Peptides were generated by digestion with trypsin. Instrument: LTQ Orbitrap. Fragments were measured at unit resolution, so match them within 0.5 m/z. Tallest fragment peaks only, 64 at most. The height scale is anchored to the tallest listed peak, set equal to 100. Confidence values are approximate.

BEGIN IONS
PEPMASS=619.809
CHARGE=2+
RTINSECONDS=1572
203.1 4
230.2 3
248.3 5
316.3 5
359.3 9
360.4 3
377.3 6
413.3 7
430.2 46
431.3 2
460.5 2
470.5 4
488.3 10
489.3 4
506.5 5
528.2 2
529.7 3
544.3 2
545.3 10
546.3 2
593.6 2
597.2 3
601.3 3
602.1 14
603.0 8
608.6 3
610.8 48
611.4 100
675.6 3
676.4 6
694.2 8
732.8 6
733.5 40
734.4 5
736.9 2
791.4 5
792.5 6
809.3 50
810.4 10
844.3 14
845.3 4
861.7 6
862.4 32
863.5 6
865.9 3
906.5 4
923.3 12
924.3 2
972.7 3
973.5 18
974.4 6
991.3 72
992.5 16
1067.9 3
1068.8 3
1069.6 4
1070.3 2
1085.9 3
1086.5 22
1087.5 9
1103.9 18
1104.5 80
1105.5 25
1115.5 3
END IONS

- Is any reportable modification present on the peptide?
  Yes, the peptide bears a heavy SILAC label on K1 and a heavy SILAC label on K10.

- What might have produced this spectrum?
  K[Label:13C(6)]LEEGMDNYK[Label:13C(6)] (confident)

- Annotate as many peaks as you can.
  316.3,y2
430.2,y3
733.5,y6
862.4,y7
991.3,y8
1104.5,y9
248.3,b2
377.3,b3
506.5,b4
694.2,b6
809.3,b7
923.3,b8
1086.5,b9
528.2,y4-NH3
844.3,y7-H2O
973.5,y8-H2O
230.2,b2-H2O
359.3,b3-H2O
488.3,b4-H2O
791.4,b7-H2O
792.5,b7-NH3
906.5,b8-NH3
545.3,y4 or b5-H2O
610.8,p-H2O²⁺
431.3,y3 13C
734.4,y6 13C
810.4,b7 13C
863.5,y7 13C
924.3,b8 13C
992.5,y8 13C
1087.5,b9 13C
1105.5,y9 13C